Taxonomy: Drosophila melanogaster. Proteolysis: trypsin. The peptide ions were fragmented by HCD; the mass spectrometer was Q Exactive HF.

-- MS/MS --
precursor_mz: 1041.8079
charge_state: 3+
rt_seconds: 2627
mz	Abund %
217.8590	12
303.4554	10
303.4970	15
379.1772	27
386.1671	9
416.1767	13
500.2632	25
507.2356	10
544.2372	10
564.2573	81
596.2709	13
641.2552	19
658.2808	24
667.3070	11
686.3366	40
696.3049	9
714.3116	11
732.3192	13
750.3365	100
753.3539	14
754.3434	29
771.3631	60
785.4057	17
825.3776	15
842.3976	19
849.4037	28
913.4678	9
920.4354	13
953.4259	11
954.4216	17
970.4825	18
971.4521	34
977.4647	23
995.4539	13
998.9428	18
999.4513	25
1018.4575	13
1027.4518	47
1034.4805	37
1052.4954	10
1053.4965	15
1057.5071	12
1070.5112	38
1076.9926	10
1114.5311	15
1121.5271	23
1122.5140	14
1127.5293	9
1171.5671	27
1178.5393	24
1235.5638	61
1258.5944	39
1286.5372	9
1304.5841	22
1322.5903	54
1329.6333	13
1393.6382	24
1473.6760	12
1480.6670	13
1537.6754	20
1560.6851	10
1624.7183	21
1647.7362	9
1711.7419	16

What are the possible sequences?
SAQEQNIAEVGPSTSSGSASGGSGGAVWGQGM[Oxidation]R
Conf.: 99%
Not ruled out: -

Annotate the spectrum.
379.1772 y3, 386.1671 int(QEQ), 416.1767 b4, 507.2356 y4, 544.2372 b5, 564.2573 y5, 641.2552 b6-NH3, 658.2808 b6, 686.3366 y6-CH4SO, 732.3192 y16-NH3^2+, 750.3365 y6, 753.3539 b7-H2O, 754.3434 b7-NH3, 771.3631 b7, 785.4057 y7-CH4SO, 825.3776 b8-NH3, 842.3976 b8, 849.4037 y7, 913.4678 y9-CH4SO, 920.4354 y8, 953.4259 b9-H2O, 954.4216 b9-NH3, 970.4825 y10-CH4SO, 971.4521 b9, 977.4647 y9, 995.4539 y23-CH4SO^2+, 998.9428 y22^2+, 999.4513 y22^2+ 13C, 1018.4575 y23-H2O^2+, 1027.4518 y23^2+, 1034.4805 y10, 1052.4954 b10-H2O, 1053.4965 b10-NH3, 1070.5112 b10, 1076.9926 y24^2+, 1121.5271 y11, 1127.5293 b11, 1171.5671 y13-CH4SO, 1178.5393 y12, 1235.5638 y13, 1258.5944 y14-CH4SO, 1304.5841 y14-H2O, 1322.5903 y14, 1329.6333 y15-CH4SO, 1393.6382 y15, 1473.6760 y17-CH4SO, 1480.6670 y16, 1537.6754 y17, 1624.7183 y18, 1711.7419 y19

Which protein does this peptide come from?
GH01724p (p47, Q7K3Z3), residues 157 to 189.

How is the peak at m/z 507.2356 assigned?
The ion at m/z 507.2356 is y4, corresponding to the last 4 residues (QGMR), charge 1+.

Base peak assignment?
Ion: y6. m/z: 750.3365. Corresponds to the last 6 residues (WGQGMR), charge 1+.